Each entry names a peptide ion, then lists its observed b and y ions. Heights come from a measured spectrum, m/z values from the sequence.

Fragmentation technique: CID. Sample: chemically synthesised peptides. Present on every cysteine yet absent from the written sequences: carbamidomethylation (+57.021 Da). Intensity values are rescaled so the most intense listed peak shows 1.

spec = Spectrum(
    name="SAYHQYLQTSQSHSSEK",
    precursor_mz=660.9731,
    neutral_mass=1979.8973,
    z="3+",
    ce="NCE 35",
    mass_to_charge=[230.103,276.155,294.132,294.143,322.140,337.659,363.187,375.664,432.206,445.204,450.219,459.199,495.728,496.235,546.759,559.757,587.257,587.278,590.275,616.299,654.304,674.310,697.820,697.831,750.321,761.860,766.350,802.369,809.866,853.382,863.405,889.401,911.921,917.903,947.440,990.449,991.463,1092.511,1118.507,1179.543,1231.591,1307.601,1394.634,1394.655,1522.713],
    relInt=[0.022,0.050,0.052,0.052,0.045,0.068,0.157,0.052,0.242,0.171,0.509,0.331,0.527,0.527,0.245,0.121,0.741,0.741,0.127,0.147,0.005,0.898,0.489,0.489,0.661,0.621,0.328,0.633,0.135,0.090,0.848,0.899,0.531,0.778,0.036,1.000,0.976,0.123,0.173,0.029,0.050,0.029,0.081,0.081,0.008],
    assignment=["b4(2+)","y2","b5(2+)","y5(2+)","b3","y6(2+)","y3","b6(2+)","b7(2+)","y8(2+)","y4","b4","y9(2+)","b8(2+)","b9(2+)","y10(2+)","b5","y5","b10(2+)","y11(2+)","b11(2+)","y6","b12(2+)","y12(2+)","b6","y13(2+)","b13(2+)","y7","b14(2+)","b15(2+)","b7","y8","y15(2+)","b16(2+)","y16(2+)","y9","b8","b9","y10","b10","y11","b11","b12","y12","y13"]
)

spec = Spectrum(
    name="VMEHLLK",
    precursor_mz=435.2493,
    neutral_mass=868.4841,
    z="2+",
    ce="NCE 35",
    mass_to_charge=[147.113,231.116,249.112,255.674,260.197,305.655,320.195,360.159,362.197,373.281,385.715,497.218,510.340,610.302,639.382,723.386,770.423],
    relInt=[0.046,0.142,0.004,0.001,0.062,0.003,0.011,0.024,0.004,0.057,0.207,0.031,0.127,0.096,1.000,0.207,0.302],
    assignment=["y1","b2","b4(2+)","y4(2+)","y2","b5(2+)","y5(2+)","b3","b6(2+)","y3","y6(2+)","b4","y4","b5","y5","b6","y6"]
)

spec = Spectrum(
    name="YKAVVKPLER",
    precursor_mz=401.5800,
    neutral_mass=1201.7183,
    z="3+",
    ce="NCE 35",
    mass_to_charge=[175.119,182.105,209.126,257.653,281.173,292.166,304.162,321.700,345.221,363.203,371.235,417.246,420.769,450.289,456.287,462.271,514.298,520.335,561.340,642.393,689.434,741.462,840.530],
    relInt=[0.570,0.009,0.021,0.396,0.009,0.231,0.041,0.073,0.131,0.073,0.148,0.086,0.070,0.046,1.000,0.082,0.488,0.100,0.226,0.039,0.057,0.004,0.008],
    assignment=["y1","b3(2+)","y3(2+)","y4(2+)","b5(2+)","b2","y2","y5(2+)","b6(2+)","b3","y6(2+)","y3","y7(2+)","b8(2+)","y8(2+)","b4","y4","y9(2+)","b5","y5","b6","y6","y7"]
)

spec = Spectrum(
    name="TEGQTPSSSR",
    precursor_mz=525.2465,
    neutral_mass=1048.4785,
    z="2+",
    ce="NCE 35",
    mass_to_charge=[175.119,231.098,262.151,267.138,288.119,349.183,381.691,410.201,416.178,436.215,474.723,517.225,533.268,614.278,634.315,701.310,762.374,788.342,819.396,875.374,948.438],
    relInt=[0.019,0.445,0.036,0.006,0.055,0.030,0.018,0.040,0.231,0.046,0.039,0.372,0.817,0.018,0.641,0.022,0.089,0.010,1.000,0.010,0.004],
    assignment=["y1","b2","y2","y5(2+)","b3","y3","y7(2+)","y8(2+)","b4","y4","y9(2+)","b5","y5","b6","y6","b7","y7","b8","y8","b9","y9"]
)

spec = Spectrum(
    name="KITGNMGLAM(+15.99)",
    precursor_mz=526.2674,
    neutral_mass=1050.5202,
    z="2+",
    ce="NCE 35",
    mass_to_charge=[166.053,237.090,242.186,323.173,343.234,350.174,400.255,407.196,408.226,443.744,514.298,538.236,645.339,652.279,702.360,709.301,810.348,815.444,886.482,923.432],
    relInt=[0.228,0.372,0.081,0.005,0.113,0.050,0.032,0.233,0.034,0.041,0.136,0.175,0.289,0.082,0.059,0.179,0.278,0.723,1.000,0.006],
    assignment=["y1","y2","b2","b6(2+)","b3","y3","b4","y4","b8(2+)","b9(2+)","b5","y5","b6","y6","b7","y7","y8","b8","b9","y9"]
)

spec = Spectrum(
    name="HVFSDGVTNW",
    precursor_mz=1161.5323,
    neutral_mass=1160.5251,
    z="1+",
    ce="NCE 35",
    mass_to_charge=[384.203,420.188,471.235,519.256,576.278,586.262,643.283,691.305,742.352,778.337,843.400,925.405,957.442,1024.473],
    relInt=[0.057,0.051,0.043,0.024,0.009,0.690,0.275,0.044,1.000,0.121,0.413,0.411,0.932,0.047],
    assignment=["b3","y3","b4","y4","y5","b5","b6","y6","b7","y7","b8","y8","b9","y9"]
)

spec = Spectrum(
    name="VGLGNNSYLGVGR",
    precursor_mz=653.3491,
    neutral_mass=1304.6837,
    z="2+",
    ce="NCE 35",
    mass_to_charge=[232.140,270.181,327.203,331.209,376.208,388.230,433.230,441.246,490.251,501.314,518.762,555.289,575.304,603.815,642.321,664.378,751.410,805.384,865.453,918.468,975.489,979.496,1036.517,1074.558,1131.579,1149.601,1206.623],
    relInt=[0.617,0.048,0.042,0.128,0.001,1.000,0.009,0.099,0.028,0.697,0.059,0.106,0.777,0.507,0.061,0.422,0.583,0.077,0.362,0.211,0.052,0.284,0.654,0.438,0.044,0.038,0.024],
    assignment=["y2","b3","b4","y3","y7(2+)","y4","y8(2+)","b5","y9(2+)","y5","y10(2+)","b6","y11(2+)","y12(2+)","b7","y6","y7","b8","y8","b9","b10","y9","y10","b11","b12","y11","y12"]
)

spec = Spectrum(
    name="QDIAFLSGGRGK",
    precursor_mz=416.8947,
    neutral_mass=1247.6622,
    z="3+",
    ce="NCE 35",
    mass_to_charge=[147.113,204.134,209.132,237.643,244.093,281.159,337.701,357.177,360.235,411.235,417.257,428.214,446.754,474.278,503.296,523.275,551.786,560.809,561.310,575.282,674.394,688.366,775.398,821.463,892.500],
    relInt=[0.003,0.004,0.001,0.009,0.009,0.052,0.107,0.006,0.005,1.000,0.001,0.002,0.141,0.018,0.046,0.004,0.006,0.014,0.035,0.006,0.002,0.002,0.001,0.001,0.001],
    assignment=["y1","y2","y4(2+)","y5(2+)","b2","y6(2+)","y7(2+)","b3","y3","y8(2+)","y4","b4","y9(2+)","y5","y10(2+)","b10(2+)","b11(2+)","y11(2+)","y6","b5","y7","b6","b7","y8","y9"]
)

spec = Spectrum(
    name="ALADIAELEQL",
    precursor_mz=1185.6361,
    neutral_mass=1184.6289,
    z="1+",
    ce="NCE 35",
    mass_to_charge=[371.193,389.203,484.277,502.287,555.314,631.330,684.356,702.367,797.440,815.451,926.483,930.478,1001.515,1054.542,1114.599],
    relInt=[0.016,0.002,0.043,0.010,0.045,0.055,0.366,0.058,0.544,0.027,1.000,0.019,0.037,0.975,0.002],
    assignment=["b4","y3","b5","y4","b6","y5","b7","y6","b8","y7","b9","y8","y9","b10","y10"]
)

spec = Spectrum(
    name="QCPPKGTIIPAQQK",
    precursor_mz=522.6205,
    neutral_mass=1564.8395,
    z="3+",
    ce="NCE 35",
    mass_to_charge=[147.113,202.119,275.171,286.164,289.096,306.152,334.663,342.706,385.187,386.149,399.248,403.230,441.729,449.771,474.267,478.282,483.202,498.271,542.330,546.797,571.320,582.316,590.856,611.297,639.382,646.345,668.318,684.404,710.374,719.398,769.366,797.488,882.450,898.536,955.557,995.534,1083.652,1163.624],
    relInt=[0.001,0.012,0.020,0.123,0.037,0.001,0.039,0.023,0.029,0.021,0.061,0.010,0.050,0.059,0.201,0.029,0.019,0.058,0.009,0.033,0.474,0.013,0.016,0.014,0.155,1.000,0.052,0.065,0.598,0.019,0.015,0.018,0.010,0.021,0.005,0.006,0.001,0.001],
    assignment=["y1","y3(2+)","y2","y5(2+)","b2","b5(2+)","b6(2+)","y6(2+)","b7(2+)","b3","y7(2+)","y3","b8(2+)","y8(2+)","y4","y9(2+)","b4","b9(2+)","y10(2+)","b10(2+)","y5","b11(2+)","y11(2+)","b5","y12(2+)","b12(2+)","b6","y6","b13(2+)","y13(2+)","b7","y7","b8","y8","y9","b9","y10","b11"]
)

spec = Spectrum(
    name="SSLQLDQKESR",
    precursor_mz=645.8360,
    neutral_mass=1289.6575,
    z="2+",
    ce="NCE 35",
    mass_to_charge=[262.151,288.155,324.177,391.194,416.214,438.233,502.262,519.289,529.298,558.780,558.804,602.320,647.347,762.374,772.384,875.458,900.479,1003.517,1029.521,1116.553,1116.601],
    relInt=[0.605,0.040,0.010,0.225,0.124,0.038,0.248,0.199,0.122,0.800,0.800,0.204,0.030,1.000,0.068,0.966,0.063,0.330,0.717,0.091,0.091],
    assignment=["y2","b3","y5(2+)","y3","b4","y7(2+)","y8(2+)","y4","b5","b10(2+)","y9(2+)","y10(2+)","y5","y6","b7","y7","b8","y8","b9","b10","y9"]
)